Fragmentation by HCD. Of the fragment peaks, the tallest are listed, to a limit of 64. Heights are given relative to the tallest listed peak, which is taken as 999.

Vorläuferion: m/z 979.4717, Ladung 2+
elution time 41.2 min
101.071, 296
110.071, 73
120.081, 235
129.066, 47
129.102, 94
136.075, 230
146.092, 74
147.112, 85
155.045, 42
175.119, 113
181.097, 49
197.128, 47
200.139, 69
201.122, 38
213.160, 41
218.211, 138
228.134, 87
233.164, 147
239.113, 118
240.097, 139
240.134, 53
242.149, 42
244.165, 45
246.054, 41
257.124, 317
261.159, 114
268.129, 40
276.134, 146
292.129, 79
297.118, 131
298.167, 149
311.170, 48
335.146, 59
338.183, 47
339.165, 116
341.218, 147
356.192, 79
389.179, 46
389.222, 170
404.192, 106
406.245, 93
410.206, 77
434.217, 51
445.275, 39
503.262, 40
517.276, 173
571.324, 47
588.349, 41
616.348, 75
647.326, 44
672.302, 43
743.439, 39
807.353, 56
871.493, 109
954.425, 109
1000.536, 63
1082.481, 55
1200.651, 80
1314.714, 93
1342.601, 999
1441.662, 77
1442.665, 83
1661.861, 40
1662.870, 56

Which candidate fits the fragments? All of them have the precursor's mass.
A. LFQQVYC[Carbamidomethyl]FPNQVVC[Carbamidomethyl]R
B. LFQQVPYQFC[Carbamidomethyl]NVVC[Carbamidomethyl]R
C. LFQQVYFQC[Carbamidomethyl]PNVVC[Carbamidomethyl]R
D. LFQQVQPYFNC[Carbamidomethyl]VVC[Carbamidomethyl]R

LFQQVPYQFC[Carbamidomethyl]NVVC[Carbamidomethyl]R, candidate B.

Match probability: 99%
Labelled peaks:
| m/z | ion |
|---|---|
| 101.071 | imm. Q |
| 120.081 | imm. F |
| 136.075 | imm. Y |
| 175.119 | y1 |
| 197.128 | int(VP) |
| 200.139 | int(QV-CO) |
| 228.134 | int(QV) |
| 233.164 | a2 |
| 257.124 | int(QQ) |
| 261.159 | b2 |
| 276.134 | int(FQ) |
| 292.129 | int(YQ) |
| 335.146 | y2 |
| 356.192 | int(QQV) |
| 389.179 | int(PYQ) |
| 389.222 | b3 |
| 404.192 | int(FQQ) |
| 434.217 | y3 |
| 503.262 | int(FQQV) |
| 517.276 | b4 |
| 588.349 | a5 |
| 616.348 | b5 |
| 647.326 | y5 |
| 807.353 | y6 |
| 954.425 | y7 |
| 1082.481 | y8 |
| 1342.601 | y10 |
| 1441.662 | y11 |
| 1442.665 | y11 13C |